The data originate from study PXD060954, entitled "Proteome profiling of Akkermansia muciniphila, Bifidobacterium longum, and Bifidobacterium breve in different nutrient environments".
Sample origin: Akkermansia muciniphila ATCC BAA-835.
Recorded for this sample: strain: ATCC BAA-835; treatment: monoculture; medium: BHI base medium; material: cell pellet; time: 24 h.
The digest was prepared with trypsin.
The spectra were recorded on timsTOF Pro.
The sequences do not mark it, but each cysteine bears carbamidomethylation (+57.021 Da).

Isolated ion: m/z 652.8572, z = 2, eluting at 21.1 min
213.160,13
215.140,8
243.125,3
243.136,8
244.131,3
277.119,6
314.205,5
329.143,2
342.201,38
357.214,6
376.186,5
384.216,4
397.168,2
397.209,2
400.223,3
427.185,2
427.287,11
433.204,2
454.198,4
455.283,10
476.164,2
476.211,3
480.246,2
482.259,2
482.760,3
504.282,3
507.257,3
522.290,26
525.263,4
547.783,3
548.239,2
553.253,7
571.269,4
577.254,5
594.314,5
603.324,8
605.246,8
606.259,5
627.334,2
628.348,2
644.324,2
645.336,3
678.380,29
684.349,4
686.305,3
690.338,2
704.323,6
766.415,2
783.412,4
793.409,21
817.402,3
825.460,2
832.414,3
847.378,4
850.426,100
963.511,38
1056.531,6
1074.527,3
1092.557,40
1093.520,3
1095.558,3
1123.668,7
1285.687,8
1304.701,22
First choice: VLEIGDGVFEVK
Reliability: almost certain, 99%
Formula: C60H97N13O19 | Error: -1.9 ppm | Backbone bonds with an ion: 8 of 11 | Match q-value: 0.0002 | Protein match: Chaperone protein DnaK (dnaK, B2UKV6) | Protein positions: 205-216 | Taxon: Akkermansia muciniphila | Neutral mass: 1303.700 Da | Specificity: one end was not made by the enzyme | Order taken from the database: F9-K12
Annotated peaks: [(522.290, "y4"), (678.380, "y6"), (793.409, "y7"), (397.209, "y7 2+"), (850.426, "y8"), (963.511, "y9"), (482.259, "y9 2+"), (1092.557, "y10"), (603.324, "y11 2+"), (213.160, "b2"), (342.201, "b3"), (455.283, "b4"), (627.334, "b6"), (684.349, "b7"), (783.412, "b8"), (357.214, "y3-H2O"), (504.282, "y4-H2O"), (832.414, "y8-H2O"), (1074.527, "y10-H2O"), (594.314, "y11-H2O 2+"), (314.205, "a3"), (427.287, "a4"), (1304.701, "prec"), (277.119, "int(FE)"), (329.143, "int(GDGV)"), (376.186, "int(VFE)"), (433.204, "int(GVFE)")]